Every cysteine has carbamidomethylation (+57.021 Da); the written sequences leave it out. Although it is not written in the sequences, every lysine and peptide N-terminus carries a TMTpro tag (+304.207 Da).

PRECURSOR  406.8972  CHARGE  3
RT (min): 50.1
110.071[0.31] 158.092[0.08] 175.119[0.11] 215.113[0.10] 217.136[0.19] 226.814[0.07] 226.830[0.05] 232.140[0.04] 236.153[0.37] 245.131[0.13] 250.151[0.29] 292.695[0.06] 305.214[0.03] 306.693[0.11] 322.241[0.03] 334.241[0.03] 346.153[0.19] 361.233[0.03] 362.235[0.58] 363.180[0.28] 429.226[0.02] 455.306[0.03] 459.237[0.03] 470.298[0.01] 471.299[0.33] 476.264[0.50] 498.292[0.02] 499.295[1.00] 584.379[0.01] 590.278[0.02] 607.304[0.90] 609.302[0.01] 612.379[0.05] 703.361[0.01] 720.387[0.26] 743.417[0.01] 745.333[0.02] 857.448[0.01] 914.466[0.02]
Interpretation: GHIMIMGR
Probability: 99%
Modified residues: only the fixed ones | Theoretical neutral mass: 1217.6698 Da | Precursor mass error: +0.0 ppm | Share of listed intensity explained: 88% | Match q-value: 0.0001 | Protein: Dihydrofolate reductase (folA, Q6MID1) | Organism: Bdellovibrio bacteriovorus | Neutral mass: 1217.670 Da
Fragment assignments: 499.295 (b2+), 607.304 (y5+), 362.235 (b1+), 476.264 (y4+), 471.299 (a2+), 110.071 (immonium H), 250.151 (b2++), 363.180 (y3+), 720.387 (y6+), 217.136 (internal IM-CO), 346.153 (y3-NH3+), 245.131 (internal IM), 306.693 (b3++), 175.119 (y1+), 215.113 (y2-NH3+), 158.092 (y1-NH3+), 612.379 (b3+), 232.140 (y2+), 334.241 (a1+), 305.214 (tag ion), 459.237 (y4-NH3+), 590.278 (y5-NH3+), 429.226 (y7++), 857.448 (y7+), 743.417 (b4+), 584.379 (a3+), 703.361 (y6-NH3+)

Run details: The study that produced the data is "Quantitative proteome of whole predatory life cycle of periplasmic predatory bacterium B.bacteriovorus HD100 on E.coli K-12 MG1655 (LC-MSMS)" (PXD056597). Sample: Bdellovibrio bacteriovorus HD100. Conditions of this sample: strain: HD100 and K-12 MG1655; material: cell pellet; genotype: wild type; medium: Ca/HEPES buffer. Protease used: trypsin. The experiment used Orbitrap Fusion Lumos as its mass spectrometer.